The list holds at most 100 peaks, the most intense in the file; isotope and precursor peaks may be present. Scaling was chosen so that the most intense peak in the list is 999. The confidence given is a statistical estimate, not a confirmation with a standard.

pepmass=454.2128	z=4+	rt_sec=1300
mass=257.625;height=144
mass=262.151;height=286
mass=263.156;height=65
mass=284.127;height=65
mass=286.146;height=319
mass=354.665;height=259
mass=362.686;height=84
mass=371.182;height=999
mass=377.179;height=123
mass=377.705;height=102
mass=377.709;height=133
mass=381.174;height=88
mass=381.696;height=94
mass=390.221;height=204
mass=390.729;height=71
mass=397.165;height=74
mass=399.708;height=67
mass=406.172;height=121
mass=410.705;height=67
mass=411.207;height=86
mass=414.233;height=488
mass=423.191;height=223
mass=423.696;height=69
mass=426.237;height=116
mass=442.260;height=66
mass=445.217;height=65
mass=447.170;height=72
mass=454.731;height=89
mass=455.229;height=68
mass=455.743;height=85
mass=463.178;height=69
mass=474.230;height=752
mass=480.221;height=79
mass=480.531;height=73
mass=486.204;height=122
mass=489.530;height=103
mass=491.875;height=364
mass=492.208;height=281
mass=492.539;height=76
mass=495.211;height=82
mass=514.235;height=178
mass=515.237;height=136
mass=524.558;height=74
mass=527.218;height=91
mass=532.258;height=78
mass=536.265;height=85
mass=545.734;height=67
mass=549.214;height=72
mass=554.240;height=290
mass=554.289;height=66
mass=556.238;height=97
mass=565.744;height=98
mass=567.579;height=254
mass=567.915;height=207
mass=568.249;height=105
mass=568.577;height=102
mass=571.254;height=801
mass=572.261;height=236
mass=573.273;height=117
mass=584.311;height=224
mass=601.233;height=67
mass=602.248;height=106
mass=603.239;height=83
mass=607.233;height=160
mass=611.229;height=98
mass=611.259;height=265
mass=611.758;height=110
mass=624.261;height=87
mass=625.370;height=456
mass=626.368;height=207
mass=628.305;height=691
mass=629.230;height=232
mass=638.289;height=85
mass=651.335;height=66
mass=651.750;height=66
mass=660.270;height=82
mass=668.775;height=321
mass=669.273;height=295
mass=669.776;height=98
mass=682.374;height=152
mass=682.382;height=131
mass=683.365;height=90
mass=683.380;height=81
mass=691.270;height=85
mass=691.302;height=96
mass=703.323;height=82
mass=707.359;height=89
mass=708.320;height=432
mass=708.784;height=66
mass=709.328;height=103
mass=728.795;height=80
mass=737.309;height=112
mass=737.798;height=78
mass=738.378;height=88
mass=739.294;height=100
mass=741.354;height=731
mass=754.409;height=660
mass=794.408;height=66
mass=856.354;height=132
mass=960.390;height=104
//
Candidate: INIHN(deam)NFDHHGHDSR
Match confidence: tentative, 55%
Could also be: INIHNNFDHHGHDSR at M+1 - doubtful, 25%; INIHNN(deam)FDHHGHDSR - doubtful, 5%; another sequence or form - doubtful, 15%
Peak assignments, taking the likeliest candidate:
257.625  y4 2+
262.151  y2
263.156  y2 13C
354.665  y6 2+
377.179  y3
423.191  y7 2+
423.696  y7 2+ 13C
480.221  int. NIHN(deam)
491.875  y12 3+
492.208  y12 3+ 13C
492.539  y12 3+ 13C2
514.235  y4
545.734  y9-NH3 2+
554.240  y9 2+
567.579  y14 3+
567.915  y14 3+ 13C
568.249  y14 3+ 13C2
571.254  y5
572.261  y5 13C
602.248  y10-H2O 2+
611.259  y10 2+
611.758  y10 2+ 13C
660.270  y11-NH3 2+
668.775  y11 2+
669.273  y11 2+ 13C
669.776  y11 2+ 13C2
691.302  y6-NH3
707.359  b6
708.320  y6
709.328  y6 13C
728.795  y12-NH3 2+
737.309  y12 2+
960.390  y8

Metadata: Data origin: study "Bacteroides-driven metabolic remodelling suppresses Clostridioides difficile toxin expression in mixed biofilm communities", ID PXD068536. Derived from Phocaeicola dorei CL02T00C15. The study asks how Bacteroides species change Clostridioides difficile toxin expression in mixed biofilms. Proteomics compares Phocaeicola (Bacteroides) dorei biofilms grown alone with biofilms co-cultured with C. difficile, three biological replicates each. Sample conditions: strain: CL02T00C15; medium: SAB+ broth. The peptides result from digestion with trypsin. Run on timsTOF Pro.